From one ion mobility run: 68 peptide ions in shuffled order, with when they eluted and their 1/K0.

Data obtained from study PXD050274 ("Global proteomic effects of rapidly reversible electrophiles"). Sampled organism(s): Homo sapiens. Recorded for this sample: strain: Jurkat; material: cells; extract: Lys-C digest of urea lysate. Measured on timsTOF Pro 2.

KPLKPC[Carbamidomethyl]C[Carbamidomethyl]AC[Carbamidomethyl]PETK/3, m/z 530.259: 14.4 min, 1/K0 0.796
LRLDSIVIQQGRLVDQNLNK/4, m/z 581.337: 36.5 min, 1/K0 0.827
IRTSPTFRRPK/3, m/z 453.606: 15.7 min, 1/K0 0.744
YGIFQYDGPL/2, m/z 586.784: 47.3 min, 1/K0 0.837
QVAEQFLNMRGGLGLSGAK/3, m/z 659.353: 36.0 min, 1/K0 0.898
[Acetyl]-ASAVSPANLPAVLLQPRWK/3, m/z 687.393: 47.8 min, 1/K0 0.938
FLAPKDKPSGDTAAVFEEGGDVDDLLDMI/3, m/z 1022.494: 49.5 min, 1/K0 1.046
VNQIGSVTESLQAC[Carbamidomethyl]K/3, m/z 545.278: 29.7 min, 1/K0 0.785
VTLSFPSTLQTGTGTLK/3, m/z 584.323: 38.6 min, 1/K0 0.829
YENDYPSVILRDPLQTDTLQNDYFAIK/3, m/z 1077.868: 45.0 min, 1/K0 1.050
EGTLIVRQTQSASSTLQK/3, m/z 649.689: 24.7 min, 1/K0 0.887
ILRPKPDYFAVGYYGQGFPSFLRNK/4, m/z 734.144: 39.0 min, 1/K0 0.963
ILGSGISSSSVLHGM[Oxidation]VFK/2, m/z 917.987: 34.0 min, 1/K0 1.193
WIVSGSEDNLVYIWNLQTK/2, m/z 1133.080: 48.1 min, 1/K0 1.180
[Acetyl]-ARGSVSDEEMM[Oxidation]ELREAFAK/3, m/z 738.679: 37.6 min, 1/K0 0.931
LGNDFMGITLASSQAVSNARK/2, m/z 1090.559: 37.3 min, 1/K0 1.265
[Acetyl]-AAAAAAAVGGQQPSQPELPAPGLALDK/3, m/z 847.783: 42.4 min, 1/K0 1.013
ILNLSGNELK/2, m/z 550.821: 30.8 min, 1/K0 0.851
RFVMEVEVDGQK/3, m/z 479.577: 28.7 min, 1/K0 0.758
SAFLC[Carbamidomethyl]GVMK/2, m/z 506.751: 32.6 min, 1/K0 0.805
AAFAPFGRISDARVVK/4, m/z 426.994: 31.1 min, 1/K0 0.729
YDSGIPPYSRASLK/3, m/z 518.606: 26.1 min, 1/K0 0.761
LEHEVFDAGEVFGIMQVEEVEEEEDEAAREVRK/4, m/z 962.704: 44.3 min, 1/K0 1.032
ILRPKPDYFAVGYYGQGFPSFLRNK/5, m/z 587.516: 39.0 min, 1/K0 0.864
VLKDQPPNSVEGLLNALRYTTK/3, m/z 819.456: 41.6 min, 1/K0 1.021
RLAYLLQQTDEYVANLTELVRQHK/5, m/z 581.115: 47.0 min, 1/K0 0.807
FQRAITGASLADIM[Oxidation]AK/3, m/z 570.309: 29.8 min, 1/K0 0.869
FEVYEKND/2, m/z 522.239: 23.2 min, 1/K0 0.812
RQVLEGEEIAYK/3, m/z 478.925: 24.8 min, 1/K0 0.771
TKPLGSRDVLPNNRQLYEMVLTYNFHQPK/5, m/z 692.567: 37.8 min, 1/K0 0.946
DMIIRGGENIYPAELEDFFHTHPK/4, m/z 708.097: 41.8 min, 1/K0 0.894
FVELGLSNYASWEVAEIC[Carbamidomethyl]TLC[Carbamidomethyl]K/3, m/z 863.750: 49.4 min, 1/K0 1.018
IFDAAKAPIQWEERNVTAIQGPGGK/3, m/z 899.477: 35.2 min, 1/K0 1.007
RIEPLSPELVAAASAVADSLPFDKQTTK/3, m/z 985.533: 48.3 min, 1/K0 1.188
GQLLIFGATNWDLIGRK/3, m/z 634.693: 44.9 min, 1/K0 0.861
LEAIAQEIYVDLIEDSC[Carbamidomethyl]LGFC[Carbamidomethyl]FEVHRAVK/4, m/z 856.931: 53.9 min, 1/K0 0.988
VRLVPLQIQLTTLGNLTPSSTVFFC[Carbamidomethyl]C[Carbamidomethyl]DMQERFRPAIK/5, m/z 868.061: 47.5 min, 1/K0 1.042
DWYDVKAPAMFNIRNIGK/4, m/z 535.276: 39.9 min, 1/K0 0.829
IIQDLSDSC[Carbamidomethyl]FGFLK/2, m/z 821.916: 41.7 min, 1/K0 1.032
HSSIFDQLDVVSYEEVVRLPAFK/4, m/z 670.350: 47.3 min, 1/K0 0.868
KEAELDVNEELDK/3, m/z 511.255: 25.1 min, 1/K0 0.737
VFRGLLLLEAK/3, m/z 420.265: 38.1 min, 1/K0 0.716
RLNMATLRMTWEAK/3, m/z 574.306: 32.1 min, 1/K0 0.863
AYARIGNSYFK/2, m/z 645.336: 25.7 min, 1/K0 0.931
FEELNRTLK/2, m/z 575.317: 23.2 min, 1/K0 0.880
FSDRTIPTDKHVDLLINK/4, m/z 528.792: 28.6 min, 1/K0 0.824
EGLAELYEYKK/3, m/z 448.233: 29.4 min, 1/K0 0.720
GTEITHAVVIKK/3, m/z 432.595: 19.9 min, 1/K0 0.709
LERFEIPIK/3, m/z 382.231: 32.3 min, 1/K0 0.723
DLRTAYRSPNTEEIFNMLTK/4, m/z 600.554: 41.1 min, 1/K0 0.847
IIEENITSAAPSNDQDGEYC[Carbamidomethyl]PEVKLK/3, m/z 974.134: 31.3 min, 1/K0 0.989
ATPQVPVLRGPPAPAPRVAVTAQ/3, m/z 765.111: 32.8 min, 1/K0 0.899
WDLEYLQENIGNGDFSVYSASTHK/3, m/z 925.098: 43.4 min, 1/K0 1.071
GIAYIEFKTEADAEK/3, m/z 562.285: 31.1 min, 1/K0 0.821
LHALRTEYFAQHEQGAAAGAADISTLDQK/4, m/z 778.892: 29.5 min, 1/K0 1.005
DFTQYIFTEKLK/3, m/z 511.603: 39.4 min, 1/K0 0.765
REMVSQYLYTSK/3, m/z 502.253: 26.7 min, 1/K0 0.758
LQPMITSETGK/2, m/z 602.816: 25.3 min, 1/K0 0.865
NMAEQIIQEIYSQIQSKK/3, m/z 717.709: 51.8 min, 1/K0 0.924
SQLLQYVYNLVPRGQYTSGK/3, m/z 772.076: 44.4 min, 1/K0 0.905
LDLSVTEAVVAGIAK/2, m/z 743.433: 44.9 min, 1/K0 1.070
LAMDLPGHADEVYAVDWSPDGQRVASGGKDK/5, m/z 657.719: 34.9 min, 1/K0 0.903
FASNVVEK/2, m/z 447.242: 20.1 min, 1/K0 0.756
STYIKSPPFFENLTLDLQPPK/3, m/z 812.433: 45.3 min, 1/K0 0.916
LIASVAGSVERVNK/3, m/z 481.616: 25.9 min, 1/K0 0.810
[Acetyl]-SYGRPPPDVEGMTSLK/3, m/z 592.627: 32.6 min, 1/K0 0.882
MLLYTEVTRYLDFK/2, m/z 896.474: 45.9 min, 1/K0 1.110
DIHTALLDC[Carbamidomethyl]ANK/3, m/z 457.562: 28.1 min, 1/K0 0.721